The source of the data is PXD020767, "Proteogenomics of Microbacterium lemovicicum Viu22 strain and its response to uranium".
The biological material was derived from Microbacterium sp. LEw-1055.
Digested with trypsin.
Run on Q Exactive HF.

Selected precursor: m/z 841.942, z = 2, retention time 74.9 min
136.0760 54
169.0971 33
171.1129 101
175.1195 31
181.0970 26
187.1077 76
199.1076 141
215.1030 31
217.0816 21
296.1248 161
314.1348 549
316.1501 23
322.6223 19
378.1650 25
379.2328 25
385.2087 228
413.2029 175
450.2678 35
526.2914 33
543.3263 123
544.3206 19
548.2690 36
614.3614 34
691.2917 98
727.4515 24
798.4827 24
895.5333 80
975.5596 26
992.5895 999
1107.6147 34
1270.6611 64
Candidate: PTDVYDPPALAPGTLR (confidence 99%)
Backbone bonds with an ion: 11 of 15; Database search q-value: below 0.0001; Observed mass: 1681.869 Da
Fragment annotation: 992.5895 = y10 | 314.1348 = b3 | 385.2087 = a4 | 413.2029 = b4 | 296.1248 = b3-18 | 199.1076 = b2 | 543.3263 = y5 | 171.1129 = a2 | 691.2917 = b6 | 895.5333 = y9 | 187.1077 = int. DV-28 | 136.0760 = imm Y | 450.2678 = int. PPALA | 614.3614 = y6 | 1107.6147 = y11 | 169.0971 = int. PA | 175.1195 = y1 | 215.1030 = int. DV | 975.5596 = y10-17 | 181.0970 = b2-18 | 379.2328 = int. PPAL | 378.1650 = int. DVY | 798.4827 = y8 | 727.4515 = y7 | 316.1501 = int. TDV | 217.0816 = int. TD